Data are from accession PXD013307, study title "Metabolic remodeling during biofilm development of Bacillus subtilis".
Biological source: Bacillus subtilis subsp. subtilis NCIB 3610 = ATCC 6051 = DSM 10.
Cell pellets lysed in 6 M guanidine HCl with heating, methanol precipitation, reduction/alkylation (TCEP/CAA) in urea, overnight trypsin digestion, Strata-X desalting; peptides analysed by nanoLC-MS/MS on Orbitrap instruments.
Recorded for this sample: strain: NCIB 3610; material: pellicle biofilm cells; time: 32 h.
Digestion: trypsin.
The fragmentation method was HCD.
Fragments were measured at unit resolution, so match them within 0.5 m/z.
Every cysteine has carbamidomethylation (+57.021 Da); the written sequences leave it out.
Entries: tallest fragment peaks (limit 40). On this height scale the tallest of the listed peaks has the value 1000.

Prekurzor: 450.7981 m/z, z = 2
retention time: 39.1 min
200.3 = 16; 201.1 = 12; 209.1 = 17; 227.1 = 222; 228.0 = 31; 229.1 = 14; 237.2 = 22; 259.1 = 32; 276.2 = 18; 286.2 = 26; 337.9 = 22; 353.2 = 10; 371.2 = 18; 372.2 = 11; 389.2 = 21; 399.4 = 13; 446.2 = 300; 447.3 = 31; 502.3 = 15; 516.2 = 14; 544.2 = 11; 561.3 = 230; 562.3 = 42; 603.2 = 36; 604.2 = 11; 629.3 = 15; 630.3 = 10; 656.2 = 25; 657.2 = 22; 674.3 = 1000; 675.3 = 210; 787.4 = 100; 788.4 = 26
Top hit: IIATITLR [near certain]
Calculated mass: 899.5804 Da
Bonds covered: 4 of 7
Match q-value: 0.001
Source protein: S-(2-succino)cysteine N-acetyltransferase (scmL, P54951)
Location: 62-69
Measured neutral mass: 899.582 Da
Ions assigned: 389.2 y3; 603.2 y5; 674.3 y6; 337.9 y6^2+; 787.4 y7; 227.1 b2; 656.2 y6-18; 604.2 y5 isotope; 675.3 y6 isotope; 788.4 y7 isotope